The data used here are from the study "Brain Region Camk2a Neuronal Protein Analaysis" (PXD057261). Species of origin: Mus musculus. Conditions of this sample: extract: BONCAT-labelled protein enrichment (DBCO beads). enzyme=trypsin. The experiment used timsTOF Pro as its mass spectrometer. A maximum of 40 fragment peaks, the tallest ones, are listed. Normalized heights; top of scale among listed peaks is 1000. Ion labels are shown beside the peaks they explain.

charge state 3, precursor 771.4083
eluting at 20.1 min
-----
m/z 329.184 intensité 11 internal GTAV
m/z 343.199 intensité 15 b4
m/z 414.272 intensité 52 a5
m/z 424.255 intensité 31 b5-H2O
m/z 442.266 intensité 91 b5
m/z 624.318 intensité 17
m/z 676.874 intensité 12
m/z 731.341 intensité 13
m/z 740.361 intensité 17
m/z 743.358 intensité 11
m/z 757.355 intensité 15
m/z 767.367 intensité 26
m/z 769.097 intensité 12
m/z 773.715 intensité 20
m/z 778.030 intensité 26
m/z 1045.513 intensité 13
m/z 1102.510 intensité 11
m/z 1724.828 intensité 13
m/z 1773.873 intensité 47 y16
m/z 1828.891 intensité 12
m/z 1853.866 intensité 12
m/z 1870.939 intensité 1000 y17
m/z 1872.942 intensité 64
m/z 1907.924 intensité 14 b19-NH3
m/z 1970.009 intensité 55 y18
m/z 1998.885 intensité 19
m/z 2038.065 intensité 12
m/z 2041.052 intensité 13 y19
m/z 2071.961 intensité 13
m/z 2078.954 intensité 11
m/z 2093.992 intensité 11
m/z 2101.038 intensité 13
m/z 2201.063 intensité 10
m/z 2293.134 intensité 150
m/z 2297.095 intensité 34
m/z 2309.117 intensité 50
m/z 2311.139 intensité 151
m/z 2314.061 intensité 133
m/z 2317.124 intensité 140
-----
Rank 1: LGTAVPPISFKPGPC(cam)SEADLQK
Reliability: 60%